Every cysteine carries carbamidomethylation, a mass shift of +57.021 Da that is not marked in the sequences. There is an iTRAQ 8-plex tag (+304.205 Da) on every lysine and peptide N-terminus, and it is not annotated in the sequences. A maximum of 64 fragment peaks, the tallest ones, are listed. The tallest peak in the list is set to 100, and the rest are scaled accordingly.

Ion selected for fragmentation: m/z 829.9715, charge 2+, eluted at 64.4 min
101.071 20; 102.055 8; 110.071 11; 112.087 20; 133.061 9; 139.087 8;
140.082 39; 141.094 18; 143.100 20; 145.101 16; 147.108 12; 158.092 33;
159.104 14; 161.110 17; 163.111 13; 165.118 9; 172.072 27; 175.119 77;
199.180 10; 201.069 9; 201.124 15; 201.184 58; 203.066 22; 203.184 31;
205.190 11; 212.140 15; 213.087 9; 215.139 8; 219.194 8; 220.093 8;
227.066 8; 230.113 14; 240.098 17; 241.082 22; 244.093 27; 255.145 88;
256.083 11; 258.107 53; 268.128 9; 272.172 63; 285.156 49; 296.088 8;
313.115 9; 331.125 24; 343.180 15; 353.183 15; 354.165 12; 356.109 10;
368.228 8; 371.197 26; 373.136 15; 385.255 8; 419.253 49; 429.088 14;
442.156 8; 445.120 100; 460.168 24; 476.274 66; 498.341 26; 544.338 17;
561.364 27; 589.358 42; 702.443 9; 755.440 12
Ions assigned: 175.12 -> y1 | 272.17 -> y2 | 385.26 -> y3 | 498.34 -> y4 | 755.44 -> y6 | 419.25 -> b1 | 476.27 -> b2 | 589.36 -> b3 | 702.44 -> b4 | 158.09 -> y1-NH3 | 255.15 -> y2-NH3 | 368.23 -> y3-NH3 | 561.36 -> a3 | 313.12 -> internal SDQ-H2O | 331.13 -> internal SDQ | 353.18 -> internal QEL-H2O | 371.20 -> internal QEL | 373.14 -> internal DQE | 460.17 -> internal SDQE | 101.07 -> Imm-Q | 102.06 -> Imm-E | 112.09 -> Imm-R-NH3
Best hit: NGLISDQELLPR (prob. 99%)
Chemical formula: C65[13C]7H123N20[15N]O23
Explained intensity: 45%
Bonds covered: 9 of 11
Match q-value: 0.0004
Protein: Myotubularin related protein 10 (Mtmr10, G3V810)
Protein positions: 595-606
Neutral mass: 1657.928 Da
Residues the ladder does not order: S5-D6, Q7-E8

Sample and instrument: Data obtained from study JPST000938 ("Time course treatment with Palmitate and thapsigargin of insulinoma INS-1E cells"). The analysed material came from Rattus rattus. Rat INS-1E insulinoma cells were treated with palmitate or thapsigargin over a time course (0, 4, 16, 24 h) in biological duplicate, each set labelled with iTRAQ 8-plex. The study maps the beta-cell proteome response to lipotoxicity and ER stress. Recorded for this sample: material: INS-1E insulinoma cells; strain: INS-1E. Proteolysis: trypsin. Data were collected with HCD fragmentation on LTQ Orbitrap Velos.